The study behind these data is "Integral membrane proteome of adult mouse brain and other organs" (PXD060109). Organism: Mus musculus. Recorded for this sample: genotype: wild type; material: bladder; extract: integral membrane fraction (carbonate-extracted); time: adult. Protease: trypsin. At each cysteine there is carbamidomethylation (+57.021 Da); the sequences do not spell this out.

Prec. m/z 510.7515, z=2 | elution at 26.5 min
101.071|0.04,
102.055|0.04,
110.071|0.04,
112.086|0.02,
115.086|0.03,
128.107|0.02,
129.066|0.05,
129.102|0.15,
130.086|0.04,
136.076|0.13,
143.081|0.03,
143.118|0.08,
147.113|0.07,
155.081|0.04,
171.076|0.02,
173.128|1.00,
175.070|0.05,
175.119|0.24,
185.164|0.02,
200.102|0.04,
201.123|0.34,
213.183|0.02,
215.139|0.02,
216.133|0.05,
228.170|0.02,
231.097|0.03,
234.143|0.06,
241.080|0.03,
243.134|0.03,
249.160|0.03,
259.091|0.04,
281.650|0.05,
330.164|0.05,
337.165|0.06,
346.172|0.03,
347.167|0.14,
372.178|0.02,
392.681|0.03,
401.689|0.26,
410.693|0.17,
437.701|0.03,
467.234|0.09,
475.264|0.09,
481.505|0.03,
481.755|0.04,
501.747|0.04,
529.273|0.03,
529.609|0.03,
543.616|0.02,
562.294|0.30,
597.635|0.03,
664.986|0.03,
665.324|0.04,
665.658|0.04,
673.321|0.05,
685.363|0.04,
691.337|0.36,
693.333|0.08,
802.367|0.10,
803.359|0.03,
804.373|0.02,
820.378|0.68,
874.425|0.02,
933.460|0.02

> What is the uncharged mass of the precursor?
By the relation M = (m/z − 1.00728) × 2, M is 1019.488 Da.

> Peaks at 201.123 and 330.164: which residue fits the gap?
The spacing comes out at 129.041. That corresponds to glutamate (E), residue mass 129.043.

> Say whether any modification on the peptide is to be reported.
No, nothing to report.

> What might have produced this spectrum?
SLEESKGDR [0.99]

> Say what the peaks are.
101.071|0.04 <none>,
102.055|0.04 <E immonium>,
110.071|0.04 <none>,
112.086|0.02 <R-NH3 immonium>,
115.086|0.03 <none>,
128.107|0.02 <none>,
129.066|0.05 <none>,
129.102|0.15 <none>,
130.086|0.04 <none>,
136.076|0.13 <none>,
143.081|0.03 <none>,
143.118|0.08 <none>,
147.113|0.07 <none>,
155.081|0.04 <none>,
171.076|0.02 <none>,
173.128|1.00 <a2>,
175.070|0.05 <none>,
175.119|0.24 <y1>,
185.164|0.02 <none>,
200.102|0.04 <none>,
201.123|0.34 <b2>,
213.183|0.02 <none>,
215.139|0.02 <internal LE-CO>,
216.133|0.05 <internal SK>,
228.170|0.02 <none>,
231.097|0.03 <internal EE-CO>,
234.143|0.06 <none>,
241.080|0.03 <internal EE-H2O>,
243.134|0.03 <internal LE>,
249.160|0.03 <none>,
259.091|0.04 <internal EE>,
281.650|0.05 <y5++>,
330.164|0.05 <b3>,
337.165|0.06 <y6-H2O++>,
346.172|0.03 <y6++>,
347.167|0.14 <y3>,
372.178|0.02 <internal LEE>,
392.681|0.03 <none>,
401.689|0.26 <y7-H2O++>,
410.693|0.17 <y7++>,
437.701|0.03 <none>,
467.234|0.09 <y8++>,
475.264|0.09 <y4>,
481.505|0.03 <none>,
481.755|0.04 <none>,
501.747|0.04 <precursor-H2O++>,
529.273|0.03 <none>,
529.609|0.03 <none>,
543.616|0.02 <none>,
562.294|0.30 <y5>,
597.635|0.03 <none>,
664.986|0.03 <none>,
665.324|0.04 <none>,
665.658|0.04 <none>,
673.321|0.05 <y6-H2O>,
685.363|0.04 <none>,
691.337|0.36 <y6>,
693.333|0.08 <none>,
802.367|0.10 <y7-H2O>,
803.359|0.03 <y7-NH3>,
804.373|0.02 <none>,
820.378|0.68 <y7>,
874.425|0.02 <none>,
933.460|0.02 <y8>

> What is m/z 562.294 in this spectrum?
The m/z 562.294 peak is y5, meaning the last 5 residues (SKGDR), charge 1+.

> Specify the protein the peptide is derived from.
Cytoskeleton-associated protein 4 (Ckap4, Q8BMK4), residues 254 to 262.

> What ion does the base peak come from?
The identity of the m/z 173.128 peak is a2: the first 2 residues (SL), charge 1+, minus CO.

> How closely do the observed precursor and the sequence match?
Theory gives m/z 510.7515; the error is then +0.1 ppm.